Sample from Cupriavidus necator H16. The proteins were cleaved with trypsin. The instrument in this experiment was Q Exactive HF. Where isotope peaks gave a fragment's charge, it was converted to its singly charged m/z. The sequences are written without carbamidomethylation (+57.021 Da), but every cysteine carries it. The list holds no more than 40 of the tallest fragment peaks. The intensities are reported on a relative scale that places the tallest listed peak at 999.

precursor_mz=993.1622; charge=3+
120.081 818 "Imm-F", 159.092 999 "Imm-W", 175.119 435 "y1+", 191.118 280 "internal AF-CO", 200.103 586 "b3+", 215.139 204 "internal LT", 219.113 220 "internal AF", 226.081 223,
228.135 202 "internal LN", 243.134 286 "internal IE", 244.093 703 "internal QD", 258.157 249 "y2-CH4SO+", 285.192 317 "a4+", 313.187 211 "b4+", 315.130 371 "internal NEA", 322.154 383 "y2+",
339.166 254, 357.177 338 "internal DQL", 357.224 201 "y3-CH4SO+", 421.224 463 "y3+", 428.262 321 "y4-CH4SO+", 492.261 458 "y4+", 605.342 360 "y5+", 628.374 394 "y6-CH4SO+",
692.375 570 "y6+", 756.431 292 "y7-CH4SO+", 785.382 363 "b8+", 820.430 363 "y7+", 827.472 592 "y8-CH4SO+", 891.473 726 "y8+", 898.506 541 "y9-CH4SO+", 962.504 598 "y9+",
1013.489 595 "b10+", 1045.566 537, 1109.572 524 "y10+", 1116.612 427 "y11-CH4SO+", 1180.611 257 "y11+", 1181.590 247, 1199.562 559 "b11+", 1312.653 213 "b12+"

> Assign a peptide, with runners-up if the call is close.
AAGLTQDQLDWIELNEAFAAQSLAVM(ox)R
Confidence in the match: near certain

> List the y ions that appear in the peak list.
y1, y2, y3, y4, y5, y6, y7, y8, y9, y10 and y11.

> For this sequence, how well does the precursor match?
Calculated m/z 993.1623 implies an error of -0.1 ppm.

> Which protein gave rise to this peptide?
acetyl-CoA C-acyltransferase (E6A55_02335, A0AAE5ZC13), residues 309 to 335; number of other genes with the same peptide: 1.